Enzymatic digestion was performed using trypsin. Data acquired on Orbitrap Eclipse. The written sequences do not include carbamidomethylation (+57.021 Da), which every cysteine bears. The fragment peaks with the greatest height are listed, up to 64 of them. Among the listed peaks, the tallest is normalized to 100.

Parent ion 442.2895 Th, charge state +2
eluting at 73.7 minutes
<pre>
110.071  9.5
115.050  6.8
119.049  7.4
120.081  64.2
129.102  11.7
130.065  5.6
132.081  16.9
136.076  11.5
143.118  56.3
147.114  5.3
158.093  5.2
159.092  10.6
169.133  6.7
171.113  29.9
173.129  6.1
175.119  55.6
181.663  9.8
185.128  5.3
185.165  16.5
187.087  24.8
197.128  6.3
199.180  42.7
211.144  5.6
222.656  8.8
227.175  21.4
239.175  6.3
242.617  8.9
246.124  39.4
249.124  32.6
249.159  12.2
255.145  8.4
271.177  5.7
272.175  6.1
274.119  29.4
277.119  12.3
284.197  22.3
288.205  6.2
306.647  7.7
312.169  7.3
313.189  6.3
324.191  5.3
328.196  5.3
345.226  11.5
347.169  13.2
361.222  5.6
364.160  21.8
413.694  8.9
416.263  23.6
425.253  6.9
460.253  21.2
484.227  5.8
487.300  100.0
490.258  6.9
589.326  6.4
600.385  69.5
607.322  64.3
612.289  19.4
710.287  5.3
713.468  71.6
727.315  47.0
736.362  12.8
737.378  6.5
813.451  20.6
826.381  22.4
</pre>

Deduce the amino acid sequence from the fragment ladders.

The precursor at m/z 442.2895, charge 2+, has a neutral mass of 882.564 Da.

The y series is read from the C-terminus and starts from water plus a proton (19.018):
y1 175.119: +156.101 = R
y2 288.205: +113.086 = L/I
y3 345.226: +57.021 = G
y4 416.263: +71.037 = A
y5 487.300: +71.037 = A
y6 600.385: +113.085 = L/I
y7 713.468: +113.083 = L/I
The whole peptide (MH+) lies 170.10 above the last y ion, matching a gap, perhaps A + V, or G + L/I

Here is the b series, read from the N-terminus and starting from a proton (1.007):
b2 171.113: +170.106 = a gap, perhaps A + V, or G + L/I
b3 284.197: +113.084 = L/I

So far the sequence reads <gap 170.106>LLAAGLR, with masses in place of the unread parts. L stands for leucine or isoleucine, which have the same mass.

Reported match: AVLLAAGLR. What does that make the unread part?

AV weighs 170.106, for the gap of 170.106.
Total: 882.565 Da calculated, 882.564 Da from the precursor.

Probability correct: 99%
Peak labels: 143.12 [a2], 158.09 [y1-NH3], 171.11 [b2], 175.12 [y1], 271.18 [y2-NH3], 284.20 [b3], 288.21 [y2], 313.19 [internal LAAG], 328.20 [y3-NH3], 345.23 [y3], 416.26 [y4], 487.30 [y5], 600.39 [y6], 713.47 [y7]